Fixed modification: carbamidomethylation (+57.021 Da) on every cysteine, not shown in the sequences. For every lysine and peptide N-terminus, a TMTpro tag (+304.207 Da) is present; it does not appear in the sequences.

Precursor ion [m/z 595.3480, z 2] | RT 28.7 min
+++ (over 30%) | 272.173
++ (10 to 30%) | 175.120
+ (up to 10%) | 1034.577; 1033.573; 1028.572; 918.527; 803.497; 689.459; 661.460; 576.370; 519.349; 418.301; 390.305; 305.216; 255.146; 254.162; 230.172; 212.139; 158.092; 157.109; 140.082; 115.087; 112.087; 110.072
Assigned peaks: 112.087: immonium R-NH3, 157.109: y1-H2O, 158.092: y1-NH3, 175.120: y1, 254.162: y2-H2O, 255.146: y2-NH3, 272.173: y2, 305.216: whole tag, 390.305: a1, 418.301: b1, 519.349: b2, 576.370: b3, 661.460: a4, 689.459: b4, 803.497: b5, 918.527: b6
Proposed peptide: ITGINDPR [99%]
Chemical formula: C45[13C]7H89N13[15N]2O16
Calculated mass: 1188.6787 Da
Precursor error: +2.3 ppm
Intensity explained: 89%
Bonds covered: 7 of 7
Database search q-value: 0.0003
Neutral mass: 1188.681 Da
Residues the ladder does not order: none

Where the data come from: The biological material was derived from Mus musculus. The sample: material: medial prefrontal cortex. Protease for the digest: trypsin. Instrument used: Orbitrap Fusion Lumos.